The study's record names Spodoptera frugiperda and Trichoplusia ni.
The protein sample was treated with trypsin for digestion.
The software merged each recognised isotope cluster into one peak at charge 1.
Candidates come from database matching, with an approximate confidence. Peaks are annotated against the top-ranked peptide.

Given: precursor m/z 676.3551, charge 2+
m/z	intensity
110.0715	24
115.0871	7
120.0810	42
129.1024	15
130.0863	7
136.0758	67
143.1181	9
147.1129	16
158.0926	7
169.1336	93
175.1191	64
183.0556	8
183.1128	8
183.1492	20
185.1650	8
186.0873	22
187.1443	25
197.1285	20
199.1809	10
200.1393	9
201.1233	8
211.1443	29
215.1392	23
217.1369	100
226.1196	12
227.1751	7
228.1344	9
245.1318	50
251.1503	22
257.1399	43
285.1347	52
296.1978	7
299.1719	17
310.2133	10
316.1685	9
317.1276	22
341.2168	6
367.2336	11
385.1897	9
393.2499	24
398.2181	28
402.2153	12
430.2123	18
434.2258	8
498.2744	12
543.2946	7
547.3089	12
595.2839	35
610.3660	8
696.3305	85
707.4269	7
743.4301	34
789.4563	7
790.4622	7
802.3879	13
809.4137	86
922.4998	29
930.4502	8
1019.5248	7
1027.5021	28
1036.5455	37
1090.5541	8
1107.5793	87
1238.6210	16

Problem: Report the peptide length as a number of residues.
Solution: 12 residues in total.

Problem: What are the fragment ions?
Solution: 120.0810 [imm. F]; 158.0926 [y1-NH3]; 175.1191 [y1]; 186.0873 [internal AN]; 187.1443 [internal LT-CO]; 197.1285 [internal LT-H2O]; 199.1809 [internal LL-CO]; 200.1393 [internal NL-CO]; 215.1392 [internal LT]; 217.1369 [a2]; 227.1751 [internal LL]; 228.1344 [internal NL]; 245.1318 [b2]; 299.1719 [internal ANL]; 316.1685 [b3]; 317.1276 [internal MAN]; 341.2168 [internal NLL]; 402.2153 [a4]; 430.2123 [b4]; 543.2946 [b5]; 595.2839 [y5]; 696.3305 [y6]; 809.4137 [y7]; 922.4998 [y8]; 1019.5248 [y9-NH3]; 1036.5455 [y9]; 1090.5541 [y10-NH3]; 1107.5793 [y10]; 1238.6210 [y11]

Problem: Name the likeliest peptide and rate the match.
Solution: IMANLLTGTFDR, probability 99%